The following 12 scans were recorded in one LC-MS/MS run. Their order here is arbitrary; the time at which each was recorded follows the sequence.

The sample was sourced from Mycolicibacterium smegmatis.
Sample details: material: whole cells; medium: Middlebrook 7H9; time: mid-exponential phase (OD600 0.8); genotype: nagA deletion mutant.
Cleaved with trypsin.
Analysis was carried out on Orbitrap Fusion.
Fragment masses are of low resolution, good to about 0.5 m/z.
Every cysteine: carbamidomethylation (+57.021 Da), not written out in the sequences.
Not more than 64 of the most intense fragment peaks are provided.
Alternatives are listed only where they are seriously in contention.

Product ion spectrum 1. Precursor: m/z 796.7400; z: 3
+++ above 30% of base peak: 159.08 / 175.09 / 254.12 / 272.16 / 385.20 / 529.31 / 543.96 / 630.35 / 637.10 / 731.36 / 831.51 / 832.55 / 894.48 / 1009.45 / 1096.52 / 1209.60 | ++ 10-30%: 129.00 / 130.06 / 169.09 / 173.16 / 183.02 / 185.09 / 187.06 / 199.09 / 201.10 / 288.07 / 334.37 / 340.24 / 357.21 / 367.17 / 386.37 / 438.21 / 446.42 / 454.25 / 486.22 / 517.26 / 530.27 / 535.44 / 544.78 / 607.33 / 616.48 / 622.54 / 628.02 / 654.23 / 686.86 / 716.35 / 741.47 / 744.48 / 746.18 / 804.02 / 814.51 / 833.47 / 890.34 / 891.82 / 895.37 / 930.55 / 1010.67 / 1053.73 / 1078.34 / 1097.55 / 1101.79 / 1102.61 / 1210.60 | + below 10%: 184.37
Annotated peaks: y_1 +R 175.09, y_5 517.26, y_7 +QV 744.48, y_8 +S 831.51, y_9 +V 930.55, y_20^2+ 1101.79, b_2 +SV 187.06, b_7^2+ 367.17, b_10^2+ +SHE 543.96, b_12^2+ +AD 637.10, b_2-18 169.09, b_12-18^2+ 628.02, y_6 or y_11^2+ 616.48, y_13^2+ or b_7-17 716.35, imm W 159.08, y_8 isotope 832.55
Interpretation: SVPVHVNSHEADWVSQVTGIAR
Conf.: 0.99
Elution time: 66.5 minutes

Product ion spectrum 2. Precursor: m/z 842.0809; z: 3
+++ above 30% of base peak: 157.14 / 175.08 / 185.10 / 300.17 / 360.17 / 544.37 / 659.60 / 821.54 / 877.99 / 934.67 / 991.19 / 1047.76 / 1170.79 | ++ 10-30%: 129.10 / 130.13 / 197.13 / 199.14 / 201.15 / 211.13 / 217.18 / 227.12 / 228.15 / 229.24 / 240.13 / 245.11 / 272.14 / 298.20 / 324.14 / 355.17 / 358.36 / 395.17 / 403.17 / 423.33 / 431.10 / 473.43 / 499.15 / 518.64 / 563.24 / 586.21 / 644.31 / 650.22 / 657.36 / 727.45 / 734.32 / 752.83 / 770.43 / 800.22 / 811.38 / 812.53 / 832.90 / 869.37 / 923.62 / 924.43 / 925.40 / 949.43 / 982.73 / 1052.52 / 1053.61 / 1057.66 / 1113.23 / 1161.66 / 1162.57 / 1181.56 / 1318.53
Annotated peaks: y_1 +R 175.08, y_5 563.24, y_6 +S 650.22, y_8 +NC 924.43, y_9 +Q 1052.52, y_10 +E 1181.56, y_11 +H 1318.53, y_11^2+ 659.60, y_13^2+ +AD 752.83, y_14^2+ +H 821.54, y_15^2+ +L 877.99, y_16^2+ +I 934.67, y_17^2+ +L 991.19, y_18^2+ +L 1047.76, y_19^2+ +M 1113.23, y_20^2+ +D 1170.79, b_2 +AL 185.10, b_3 +D 300.17, b_4 +M 431.10, b_5 +L 544.37, b_6 +L 657.36, b_7 +I 770.43, y_20-18^2+ 1161.66, a_3 272.14, a_4 403.17, a_2 or y_1-18 157.14, y_14-18^2+ or y_21-18^3+ 812.53, y_8 isotope 925.40, y_9 isotope 1053.61
Interpretation: ALDMLLILHADHEQNCSTSTVR
Conf.: 0.99
Elution time: 70.1 minutes

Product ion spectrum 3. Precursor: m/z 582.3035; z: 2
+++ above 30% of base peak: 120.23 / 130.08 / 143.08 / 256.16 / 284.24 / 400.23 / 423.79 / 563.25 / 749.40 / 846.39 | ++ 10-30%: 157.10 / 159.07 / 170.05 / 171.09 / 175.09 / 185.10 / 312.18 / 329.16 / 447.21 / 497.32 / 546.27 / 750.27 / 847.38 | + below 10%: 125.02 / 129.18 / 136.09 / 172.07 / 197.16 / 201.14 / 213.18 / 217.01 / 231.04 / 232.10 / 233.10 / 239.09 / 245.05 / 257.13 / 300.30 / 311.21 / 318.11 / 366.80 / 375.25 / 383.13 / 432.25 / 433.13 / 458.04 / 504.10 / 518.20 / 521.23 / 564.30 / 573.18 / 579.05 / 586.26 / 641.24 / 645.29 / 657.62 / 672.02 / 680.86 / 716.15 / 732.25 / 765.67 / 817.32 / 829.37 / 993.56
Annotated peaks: y_1 +R 175.09, y_2 +G 232.10, y_3 +P 329.16, y_4 +A 400.23, y_5 +Y 563.25, y_6 +W 749.40, y_6^2+ 375.25, y_7 +P 846.39, y_7^2+ 423.79, y_8 +F 993.56, y_8^2+ 497.32, b_2 +GI 171.09, b_3 +F 318.11, y_1-18 157.10, y_3-18 311.21, y_3-17 312.18, y_4-17 383.13, y_5-17 546.27, y_6-17 732.25, y_7-17 829.37, b_7-18 817.32, a_2 143.08, imm F 120.23, imm Y 136.09, imm W 159.07, y_5 isotope 564.30, y_6 isotope 750.27, y_7 isotope 847.38
Interpretation: GIFPWYAPGR
Conf.: 0.99
Elution time: 85.2 minutes

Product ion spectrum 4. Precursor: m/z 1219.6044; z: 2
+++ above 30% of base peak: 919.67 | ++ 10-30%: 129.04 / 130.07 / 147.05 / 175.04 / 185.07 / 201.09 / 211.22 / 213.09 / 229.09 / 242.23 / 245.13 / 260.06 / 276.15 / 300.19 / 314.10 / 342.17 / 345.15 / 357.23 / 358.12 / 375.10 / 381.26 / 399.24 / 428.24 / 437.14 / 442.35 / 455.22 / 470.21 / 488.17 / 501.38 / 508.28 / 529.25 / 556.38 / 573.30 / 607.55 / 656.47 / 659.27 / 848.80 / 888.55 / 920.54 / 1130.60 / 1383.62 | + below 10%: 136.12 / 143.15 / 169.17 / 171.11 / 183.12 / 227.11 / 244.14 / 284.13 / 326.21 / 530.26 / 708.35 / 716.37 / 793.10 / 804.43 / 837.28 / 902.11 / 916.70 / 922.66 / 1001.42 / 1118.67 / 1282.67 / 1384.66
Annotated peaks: y_1 +K 147.05, y_2 +E 276.15, y_4 +TM 508.28, y_6 +TV 708.35, y_7 +E 837.28, y_12 1282.67, y_13 +T 1383.62, y_17^2+ 919.67, b_2 +GL 171.11, b_3 +L 284.13, b_4 +D 399.24, b_5 +A 470.21, y_1-18 129.04, b_4-18 381.26, a_2 143.15, a_5 442.35, a_6 573.30, y_13 isotope 1384.66
Interpretation: GLLDAMPPFITGGSMIETVTMEK
Conf.: 0.99
Elution time: 108.5 minutes

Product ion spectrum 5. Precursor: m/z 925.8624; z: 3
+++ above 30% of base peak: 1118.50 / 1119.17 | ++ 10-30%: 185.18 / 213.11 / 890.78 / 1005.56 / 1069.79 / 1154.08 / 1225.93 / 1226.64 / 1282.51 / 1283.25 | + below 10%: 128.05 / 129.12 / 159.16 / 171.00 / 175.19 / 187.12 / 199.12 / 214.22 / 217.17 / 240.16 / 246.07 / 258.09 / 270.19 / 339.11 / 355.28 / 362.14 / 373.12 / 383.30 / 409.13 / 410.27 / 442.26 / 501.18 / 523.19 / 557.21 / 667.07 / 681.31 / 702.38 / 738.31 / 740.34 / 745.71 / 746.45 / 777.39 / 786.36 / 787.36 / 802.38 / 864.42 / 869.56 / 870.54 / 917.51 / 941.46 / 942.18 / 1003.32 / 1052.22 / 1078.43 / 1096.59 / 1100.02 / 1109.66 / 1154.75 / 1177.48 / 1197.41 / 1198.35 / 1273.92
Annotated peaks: y_1 +R 175.19, y_8 869.56, y_17^2+ 890.78, y_18^2+ +T 941.46, y_19^2+ +Q 1005.56, y_20^2+ +E 1069.79, y_21^2+ +P 1118.50, y_22^2+ +A 1154.08, y_23^2+ +S 1197.41, y_25^2+ +LG 1282.51, b_2 +IV 213.11, b_4 +LG 383.30, a_2 185.18, y_24^2+ or y_11 1225.93, y_8 isotope 870.54
Interpretation: IVLGSAPEQTGVATLLLSRPPTNALTR
Conf.: 0.99
Elution time: 92.8 minutes

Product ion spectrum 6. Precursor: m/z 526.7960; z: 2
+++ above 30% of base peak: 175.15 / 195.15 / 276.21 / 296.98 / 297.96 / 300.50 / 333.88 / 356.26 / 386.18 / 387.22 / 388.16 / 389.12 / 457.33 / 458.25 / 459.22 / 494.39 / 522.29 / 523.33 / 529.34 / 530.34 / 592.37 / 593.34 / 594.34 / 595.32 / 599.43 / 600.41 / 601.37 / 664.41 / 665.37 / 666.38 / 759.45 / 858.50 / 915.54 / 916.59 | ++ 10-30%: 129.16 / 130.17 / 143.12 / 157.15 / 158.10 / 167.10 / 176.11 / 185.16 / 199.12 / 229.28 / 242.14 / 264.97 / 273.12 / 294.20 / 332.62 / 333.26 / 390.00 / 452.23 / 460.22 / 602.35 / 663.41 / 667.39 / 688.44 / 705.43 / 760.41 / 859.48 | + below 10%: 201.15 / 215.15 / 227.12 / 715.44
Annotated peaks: y_1 +R 175.15, y_6 688.44, y_7 +A 759.45, y_8 +V 858.50, y_9 +G 915.54, y_9^2+ 458.25, b_2 +HG 195.15, b_3 +V 294.20, y_1-18 157.15, y_2-17 273.12, a_2 167.10, y_7 isotope 760.41, y_8 isotope 859.48, y_9 isotope 916.59
Interpretation: HGVAAITLDR
Conf.: 0.99
Elution time: 30.1 minutes

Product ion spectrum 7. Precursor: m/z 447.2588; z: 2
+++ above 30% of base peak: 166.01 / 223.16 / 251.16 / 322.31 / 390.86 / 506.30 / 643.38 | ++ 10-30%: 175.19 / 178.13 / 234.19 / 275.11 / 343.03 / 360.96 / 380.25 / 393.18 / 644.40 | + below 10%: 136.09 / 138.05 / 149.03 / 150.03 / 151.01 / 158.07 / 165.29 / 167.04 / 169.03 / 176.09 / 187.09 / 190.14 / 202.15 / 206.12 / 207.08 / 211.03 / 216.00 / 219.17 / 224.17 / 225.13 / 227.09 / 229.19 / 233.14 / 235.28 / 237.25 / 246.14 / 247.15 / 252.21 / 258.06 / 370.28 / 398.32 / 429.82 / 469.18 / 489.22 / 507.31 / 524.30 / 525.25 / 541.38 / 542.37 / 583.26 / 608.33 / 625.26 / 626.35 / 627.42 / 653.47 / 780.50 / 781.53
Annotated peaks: y_1 +R 175.19, y_2 +A 246.14, y_3 +F 393.18, y_4 +L 506.30, y_5 +H 643.38, y_5^2+ 322.31, y_6 +H 780.50, y_6^2+ 390.86, b_2 +IH 251.16, y_1-17 158.07, y_2-17 229.19, y_5-17 626.35, b_2-18 233.14, b_3-18 370.28, a_2 223.16, y_4 isotope 507.31, y_5-17 isotope 627.42, y_5 isotope 644.40, y_6 isotope 781.53
Interpretation: IHHLFAR
Conf.: 0.99
Elution time: 23.3 minutes

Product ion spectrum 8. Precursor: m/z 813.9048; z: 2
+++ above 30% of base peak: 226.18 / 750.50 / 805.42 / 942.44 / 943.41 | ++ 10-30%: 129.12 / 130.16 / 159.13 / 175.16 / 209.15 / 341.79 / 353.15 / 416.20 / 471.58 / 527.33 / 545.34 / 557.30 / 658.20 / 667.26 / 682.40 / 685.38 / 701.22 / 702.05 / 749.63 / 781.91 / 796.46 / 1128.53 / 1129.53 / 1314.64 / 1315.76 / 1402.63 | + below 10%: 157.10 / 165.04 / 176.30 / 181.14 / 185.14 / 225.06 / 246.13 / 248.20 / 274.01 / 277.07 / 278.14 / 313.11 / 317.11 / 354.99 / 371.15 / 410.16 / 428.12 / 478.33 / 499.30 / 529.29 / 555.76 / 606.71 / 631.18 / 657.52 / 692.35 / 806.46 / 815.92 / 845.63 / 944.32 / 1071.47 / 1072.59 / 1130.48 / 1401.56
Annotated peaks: y_1 +R 175.16, y_2 +A 246.13, y_3 +A 317.11, y_4 +V 416.20, y_5 +E 545.34, y_6 +H 682.40, y_7 +Y 845.63, y_8 +P 942.44, y_9 +E 1071.47, y_10 +G 1128.53, y_11 +W 1314.64, y_12 +S 1401.56, b_2 +KP 226.18, b_3 +S 313.11, b_4 +W 499.30, b_6 +GE 685.38, y_1-18 157.10, y_10-18^2+ 555.76, y_12-18^2+ 692.35, b_2-17 209.15, b_6-18 667.26, y_5-18 or y_9-18^2+ 527.33, imm W 159.13, y_8 isotope 943.41, y_10 isotope 1129.53, y_11 isotope 1315.76
Interpretation: KPSWGEPYHEVAAR
Conf.: 0.99
Elution time: 29.3 minutes

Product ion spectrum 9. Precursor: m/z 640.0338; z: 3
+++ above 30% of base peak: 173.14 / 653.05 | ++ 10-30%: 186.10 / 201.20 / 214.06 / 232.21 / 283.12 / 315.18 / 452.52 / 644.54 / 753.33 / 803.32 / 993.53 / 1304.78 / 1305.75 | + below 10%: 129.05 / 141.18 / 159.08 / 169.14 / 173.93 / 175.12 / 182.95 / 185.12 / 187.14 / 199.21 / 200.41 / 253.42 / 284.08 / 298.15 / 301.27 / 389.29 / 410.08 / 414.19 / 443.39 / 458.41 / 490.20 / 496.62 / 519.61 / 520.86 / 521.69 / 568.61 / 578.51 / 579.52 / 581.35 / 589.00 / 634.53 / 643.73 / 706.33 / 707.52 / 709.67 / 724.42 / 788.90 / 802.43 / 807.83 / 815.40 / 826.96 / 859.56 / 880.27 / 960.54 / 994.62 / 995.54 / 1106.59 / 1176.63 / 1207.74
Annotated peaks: y_4 389.29, y_5 +T 490.20, y_7 +PH 724.42, y_9 +LR 993.53, y_10 +I 1106.59, y_11 +T 1207.74, y_12 +P 1304.78, y_12^2+ 653.05, y_13^2+ +I 709.67, y_14^2+ +S 753.33, y_15^2+ +V 802.43, y_16^2+ +N 859.56, b_2 +TV 201.20, b_3 +N 315.18, b_4 +V 414.19, b_3-17 298.15, b_11-18^2+ 589.00, a_2 173.14, y_9 isotope 994.62, y_12 isotope 1305.75
Interpretation: TVNVSIPTILRPHTGGQK
Conf.: 0.99
Elution time: 49.3 minutes

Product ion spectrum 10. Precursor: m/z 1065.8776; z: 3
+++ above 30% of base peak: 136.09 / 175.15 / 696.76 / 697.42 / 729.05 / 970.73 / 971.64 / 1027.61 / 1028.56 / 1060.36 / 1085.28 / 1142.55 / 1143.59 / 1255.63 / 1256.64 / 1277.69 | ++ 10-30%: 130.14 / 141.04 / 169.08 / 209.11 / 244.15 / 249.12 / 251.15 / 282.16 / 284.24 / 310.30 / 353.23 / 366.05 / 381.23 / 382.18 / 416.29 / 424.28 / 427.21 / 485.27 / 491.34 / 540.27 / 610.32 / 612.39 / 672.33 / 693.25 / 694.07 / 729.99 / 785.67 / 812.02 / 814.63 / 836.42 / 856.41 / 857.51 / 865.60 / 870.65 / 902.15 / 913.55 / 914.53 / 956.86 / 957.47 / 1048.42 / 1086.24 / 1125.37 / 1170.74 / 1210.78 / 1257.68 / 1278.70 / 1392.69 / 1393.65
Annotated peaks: y_1 +R 175.15, y_4 +GAL 416.29, y_5^2+ +A 244.15, y_7 +GQ 672.33, y_9 +PS 856.41, y_10 +G 913.55, y_13 +DGG 1142.55, y_14 +L 1255.63, y_15 +H 1392.69, y_15^2+ 696.76, y_18^2+ +IYA 870.65, b_2 +AP 169.08, b_3 +L 282.16, b_4 +V 381.23, b_8^2+ 427.21, b_13^2+ 729.05, b_14^2+ +I 785.67, b_19^2+ 1085.28, b_22^2+ +GGG 1170.74, a_2 141.04, a_4 353.23, y_12 or b_18^2+ 1027.61, imm Y 136.09, y_9 isotope 857.51, y_13 isotope 1143.59, y_14 isotope 1256.64, y_15 isotope 1393.65
Interpretation: APLVTVDRVDQFDIYAHLDGGGPSGQAGALR
Conf.: 0.99
Elution time: 84.9 minutes

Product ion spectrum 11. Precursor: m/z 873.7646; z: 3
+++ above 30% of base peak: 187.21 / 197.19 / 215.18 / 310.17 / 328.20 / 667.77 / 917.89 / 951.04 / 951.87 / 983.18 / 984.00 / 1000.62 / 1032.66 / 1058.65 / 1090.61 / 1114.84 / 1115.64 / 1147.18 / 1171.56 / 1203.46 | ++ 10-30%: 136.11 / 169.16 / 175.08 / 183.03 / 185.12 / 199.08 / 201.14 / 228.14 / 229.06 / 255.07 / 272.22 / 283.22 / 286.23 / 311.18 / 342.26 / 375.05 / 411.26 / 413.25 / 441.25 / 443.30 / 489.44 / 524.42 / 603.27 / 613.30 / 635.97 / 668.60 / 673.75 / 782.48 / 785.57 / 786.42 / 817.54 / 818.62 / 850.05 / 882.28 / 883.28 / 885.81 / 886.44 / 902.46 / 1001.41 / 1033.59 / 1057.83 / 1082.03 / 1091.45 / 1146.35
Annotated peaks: y_1 +R 175.08, y_2 +P 272.22, y_5 +PYA 603.27, y_11^2+ 667.77, y_14^2+ +AID 817.54, y_15^2+ +E 882.28, y_16^2+ +A 917.89, y_17^2+ +M 983.18, y_18^2+ +V 1032.66, y_21^2+ +ILD 1203.46, b_2 +LT 215.18, b_3 +I 328.20, b_4 +L 441.25, y_2-17 255.07, b_2-18 197.19, b_3-18 310.17, a_2 187.21, b_19^2+ or b_10 1057.83, imm Y 136.11
Interpretation: LTILDVMAEAIDRPDEM(+15.99)SPYAPR
Conf.: 0.99
Elution time: 106.6 minutes

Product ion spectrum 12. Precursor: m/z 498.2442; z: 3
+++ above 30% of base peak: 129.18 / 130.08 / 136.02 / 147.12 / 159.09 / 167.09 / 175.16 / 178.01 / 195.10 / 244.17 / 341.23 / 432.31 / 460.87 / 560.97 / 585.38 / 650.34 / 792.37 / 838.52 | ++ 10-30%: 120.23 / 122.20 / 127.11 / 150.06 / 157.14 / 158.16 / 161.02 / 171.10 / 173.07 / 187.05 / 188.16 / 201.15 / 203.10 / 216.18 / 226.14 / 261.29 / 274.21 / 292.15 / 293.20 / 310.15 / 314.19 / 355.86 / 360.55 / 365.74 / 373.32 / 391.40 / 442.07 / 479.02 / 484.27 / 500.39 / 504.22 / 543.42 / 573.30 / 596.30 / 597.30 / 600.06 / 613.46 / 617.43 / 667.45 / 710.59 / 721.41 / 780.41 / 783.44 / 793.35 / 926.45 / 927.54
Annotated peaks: y_1 +K 147.12, y_3 +LI 373.32, y_5 +AE 573.30, y_6 +H 710.59, y_6^2+ 355.86, y_8 +SE 926.45, b_2 +GH 195.10, b_3 +D 310.15, b_7 783.44, b_8^2+ +H 460.87, b_10^2+ +AE 560.97, b_11^2+ +L 617.43, y_1-18 129.18, y_4-18 484.27, b_3-18 292.15, a_2 167.09, imm W 159.09, y_8 isotope 927.54
Interpretation: GHDAWSEHAELIK
Conf.: 0.99
Elution time: 32.8 minutes